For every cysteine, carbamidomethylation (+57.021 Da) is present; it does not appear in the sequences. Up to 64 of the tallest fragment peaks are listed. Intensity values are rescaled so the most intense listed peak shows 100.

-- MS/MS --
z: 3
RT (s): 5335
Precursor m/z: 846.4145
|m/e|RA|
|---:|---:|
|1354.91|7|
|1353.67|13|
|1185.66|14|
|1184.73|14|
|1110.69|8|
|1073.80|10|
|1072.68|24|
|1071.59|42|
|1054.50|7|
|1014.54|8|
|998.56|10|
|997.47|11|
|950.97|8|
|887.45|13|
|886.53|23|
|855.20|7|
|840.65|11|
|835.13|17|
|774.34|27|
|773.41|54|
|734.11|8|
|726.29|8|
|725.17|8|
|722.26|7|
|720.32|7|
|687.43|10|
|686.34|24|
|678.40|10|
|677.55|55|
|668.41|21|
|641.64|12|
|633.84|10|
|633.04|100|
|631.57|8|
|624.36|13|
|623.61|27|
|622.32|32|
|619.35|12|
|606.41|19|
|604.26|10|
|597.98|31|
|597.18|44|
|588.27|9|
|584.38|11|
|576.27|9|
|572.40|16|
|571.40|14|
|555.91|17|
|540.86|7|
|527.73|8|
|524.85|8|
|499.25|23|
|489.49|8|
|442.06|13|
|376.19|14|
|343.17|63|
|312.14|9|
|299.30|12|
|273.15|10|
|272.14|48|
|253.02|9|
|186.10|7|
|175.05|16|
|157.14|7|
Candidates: {"HDAGPGSPYDLTAAIGQISDEVAPR": "99%"}
Modified residues: none | Formula: C109H169N31O39 | Calculated mass: 2536.2194 Da | Matched intensity: 65% | Bond coverage: 15 of 24 | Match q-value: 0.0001 | Measured neutral mass: 2536.222 Da | Order not fixed by the main ion series: H1-D2, A3-S7, P8-D10, E21-V22
What each peak is: y1 (175.05) | y2 (272.14) | y3 (343.17) | y5 (571.40) | y6 (686.34) | y7 (773.41) | y8 (886.53) | y9 (1014.54) | y10 (1071.59) | y11 (1184.73) | b2 (253.02) | b7 (622.32) | b10 (997.47) | b10++ (499.25) | b11 (1110.69) | b11++ (555.91) | b12++ (606.41) | b14 (1353.67) | b14++ (677.55) | b15++ (734.11) | y1-H2O (157.14) | y10-NH3 (1054.50) | y12-H2O++ (619.35) | b7-H2O (604.26) | b13-H2O++ (633.04) | y6-H2O or b14-H2O++ (668.41) | p-H2O+++ (840.65) | y6 isotope (687.43) | y7 isotope (774.34) | y8 isotope (887.45) | y10 isotope (1072.68)

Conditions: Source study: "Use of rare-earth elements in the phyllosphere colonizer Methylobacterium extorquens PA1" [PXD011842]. Source species: Methylorubrum extorquens PA1. Experimental condition: strain: PA1; material: bacterial cells; setting: in planta (Arabidopsis thaliana phyllosphere). The digest was prepared with trypsin. Fragment spectra were generated by HCD and measured on Orbitrap Fusion. Expect fragment mass errors of up to 0.5 m/z.